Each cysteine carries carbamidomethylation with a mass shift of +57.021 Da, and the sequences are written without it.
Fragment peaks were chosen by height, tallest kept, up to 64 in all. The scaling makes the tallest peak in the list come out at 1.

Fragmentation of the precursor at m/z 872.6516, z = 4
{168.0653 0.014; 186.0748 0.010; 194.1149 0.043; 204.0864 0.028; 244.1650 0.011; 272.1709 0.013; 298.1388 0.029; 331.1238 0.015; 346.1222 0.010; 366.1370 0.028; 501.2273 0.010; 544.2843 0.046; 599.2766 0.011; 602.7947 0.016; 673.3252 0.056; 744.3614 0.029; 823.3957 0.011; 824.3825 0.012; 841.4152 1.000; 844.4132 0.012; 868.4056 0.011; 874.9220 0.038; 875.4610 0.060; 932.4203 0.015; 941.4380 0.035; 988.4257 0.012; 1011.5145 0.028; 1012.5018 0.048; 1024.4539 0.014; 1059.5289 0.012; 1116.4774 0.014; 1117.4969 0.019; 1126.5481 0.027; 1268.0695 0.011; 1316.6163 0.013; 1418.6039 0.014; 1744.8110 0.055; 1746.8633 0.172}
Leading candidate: VSEEAESQQQWDTSKGEQVSQN[Deamidated]GLPAEQGSPR, about even, 40%; else something unlisted, about even, 60%
Observed mass: 3486.577 Da
Peak labels: y2 = 272.17; y5 = 544.28; y6 = 673.33; y7 = 744.36; y8 = 841.42; y10 = 1011.51; y11 = 1126.55; b9 = 988.43; b10 = 1116.48; b18^2 = 1024.45; b20^2 = 1117.50; y8-H2O = 823.40; y8-NH3 = 824.38; b3-H2O = 298.14; int(SQN[Deamidated]) = 331.12; int(SEE) = 346.12

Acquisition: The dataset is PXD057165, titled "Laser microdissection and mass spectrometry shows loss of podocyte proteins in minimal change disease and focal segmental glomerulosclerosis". Organism of origin: Homo sapiens. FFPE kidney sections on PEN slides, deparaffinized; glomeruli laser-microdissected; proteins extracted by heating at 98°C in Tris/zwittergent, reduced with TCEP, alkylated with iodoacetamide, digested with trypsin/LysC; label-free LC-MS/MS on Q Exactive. Experimental condition: material: kidney glomeruli (laser-microdissected, FFPE biopsy); clinical group: membranous nephropathy. Proteins were proteolysed with trypsin. MS instrument: Q Exactive.